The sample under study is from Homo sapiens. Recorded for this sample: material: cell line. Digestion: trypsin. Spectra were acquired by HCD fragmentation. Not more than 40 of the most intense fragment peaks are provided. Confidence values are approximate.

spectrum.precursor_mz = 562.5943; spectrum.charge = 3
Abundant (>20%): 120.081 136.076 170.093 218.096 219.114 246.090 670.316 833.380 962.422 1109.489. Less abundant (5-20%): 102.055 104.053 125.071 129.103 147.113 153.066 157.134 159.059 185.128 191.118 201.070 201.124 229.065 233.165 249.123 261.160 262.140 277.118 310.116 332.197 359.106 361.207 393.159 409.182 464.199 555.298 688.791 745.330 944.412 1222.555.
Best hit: NMFALFEYN[+0.9840]GHVDK [0.99]
PTMs: deamidation on N9
Explained intensity: 80%
Bonds covered: 10 of 13
Source protein: Unconventional myosin-X (MYO10, Q9HD67)
Residues: 1740-1753
Taxon: Homo sapiens
Order not shown by the fragments: N1-M2, N9-H11
Explained peaks: imm. E (102.055); imm. M (104.053); imm. F (120.081); y1-H2O (129.103); imm. Y (136.076); y1 (147.113); int. AL-CO (157.134); int. AL (185.128); int. FA-CO (191.118); a2 (218.096); int. FA (219.114); b2-NH3 (229.065); int. LF-CO (233.165); b2 (246.090); int. FE-CO (249.123); int. LF (261.160); y2 (262.140); int. FE (277.118); int. N[+0.9840]GH (310.116); int. FAL (332.197); y3 (361.207); b3 (393.159); int. N[+0.9840]GHV (409.182); b4 (464.199); y6 (670.316); y7 (833.380); y8-H2O (944.412); y8 (962.422); y9 (1109.489)